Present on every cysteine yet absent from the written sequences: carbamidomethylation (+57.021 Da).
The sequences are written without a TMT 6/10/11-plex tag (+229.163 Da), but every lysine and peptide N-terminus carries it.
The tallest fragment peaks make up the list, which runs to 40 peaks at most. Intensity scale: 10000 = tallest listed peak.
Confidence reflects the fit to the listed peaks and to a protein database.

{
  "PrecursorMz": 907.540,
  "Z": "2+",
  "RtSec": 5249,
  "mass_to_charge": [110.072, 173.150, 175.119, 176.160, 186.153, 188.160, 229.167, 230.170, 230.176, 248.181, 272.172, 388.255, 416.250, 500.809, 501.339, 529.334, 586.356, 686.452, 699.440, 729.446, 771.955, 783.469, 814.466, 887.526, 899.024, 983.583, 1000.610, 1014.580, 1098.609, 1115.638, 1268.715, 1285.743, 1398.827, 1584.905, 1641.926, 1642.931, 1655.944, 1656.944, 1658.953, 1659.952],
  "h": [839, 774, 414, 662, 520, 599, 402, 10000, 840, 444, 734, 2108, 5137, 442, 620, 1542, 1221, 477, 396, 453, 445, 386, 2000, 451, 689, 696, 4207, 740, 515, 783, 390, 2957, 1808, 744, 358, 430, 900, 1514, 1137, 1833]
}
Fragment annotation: {"230.170": "cleaved tag", "416.250": "b1", "1000.610": "y7", "1285.743": "y10", "388.255": "a1", "814.466": "b5", "1398.827": "y11", "529.334": "b2", "586.356": "b3", "1115.638": "y8", "1014.580": "b7", "272.172": "y2", "983.583": "y7-NH3", "899.024": "precursor-NH3^2+", "501.339": "a2", "1098.609": "y8-NH3", "686.452": "y4", "887.526": "y6", "771.955": "b10^2+", "500.809": "y7^2+", "175.119": "y1", "699.440": "b4", "1268.715": "y10-NH3", "783.469": "y5-NH3"}
Ranked matches:
1. WIGLDLSNGKPR (0.99)
Mods: only the fixed ones
Chemical formula: C77[13C]8H138N20[15N]2O21
Monoisotopic mass: 1813.0616 Da
Share of listed intensity explained: 76%
Cleavages seen: 10 of 11
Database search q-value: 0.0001
Taxon: Homo sapiens
Neutral mass: 1813.065 Da

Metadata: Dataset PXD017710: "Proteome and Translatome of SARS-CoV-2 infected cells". The origin of the sample is Homo sapiens. Sample details: run type: fraction series; material: cells; fraction: 8. Digestion protease: trypsin. For these measurements the instrument was Q Exactive HF and fragmentation was done by HCD.